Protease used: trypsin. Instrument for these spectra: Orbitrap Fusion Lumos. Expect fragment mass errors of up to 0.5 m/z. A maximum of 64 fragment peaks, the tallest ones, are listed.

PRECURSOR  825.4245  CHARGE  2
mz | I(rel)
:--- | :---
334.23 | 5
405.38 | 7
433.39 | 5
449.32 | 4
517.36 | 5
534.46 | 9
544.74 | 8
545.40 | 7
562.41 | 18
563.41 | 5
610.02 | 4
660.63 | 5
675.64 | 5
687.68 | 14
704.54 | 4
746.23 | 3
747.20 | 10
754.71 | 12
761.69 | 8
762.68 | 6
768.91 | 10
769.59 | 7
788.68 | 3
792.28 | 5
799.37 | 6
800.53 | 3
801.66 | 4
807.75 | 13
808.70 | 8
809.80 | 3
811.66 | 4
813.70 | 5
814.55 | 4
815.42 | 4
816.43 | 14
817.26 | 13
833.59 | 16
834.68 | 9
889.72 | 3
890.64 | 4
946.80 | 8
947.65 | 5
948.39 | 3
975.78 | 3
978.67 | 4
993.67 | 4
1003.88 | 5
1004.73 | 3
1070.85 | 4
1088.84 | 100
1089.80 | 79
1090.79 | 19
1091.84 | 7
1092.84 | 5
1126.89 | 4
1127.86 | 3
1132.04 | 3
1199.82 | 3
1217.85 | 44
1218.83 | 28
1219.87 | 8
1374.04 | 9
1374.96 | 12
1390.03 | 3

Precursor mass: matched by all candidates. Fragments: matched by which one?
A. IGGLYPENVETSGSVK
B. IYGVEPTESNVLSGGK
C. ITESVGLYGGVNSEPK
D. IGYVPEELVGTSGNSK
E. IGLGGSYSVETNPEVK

B fits best. Series b and y, matched ions: 1 for A, 14 for B, 3 for C, 6 for D and 4 for E.

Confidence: 0.99
Fragment assignments:
b(4): 433.39
a(5): 534.46
b(5): 562.41
b(5) iso1: 563.41
y(14)²⁺: 687.68
y(8): 761.69
prec-H2O²⁺: 816.43
b(8): 889.72
y(9): 890.64
y(11)-H2O: 1070.85
y(11): 1088.84
y(11) iso1: 1089.80
b(10): 1090.79
b(10) iso1: 1091.84
y(12)-H2O: 1199.82
y(12): 1217.85
y(12) iso1: 1218.83
y(14): 1374.04
b(13): 1390.03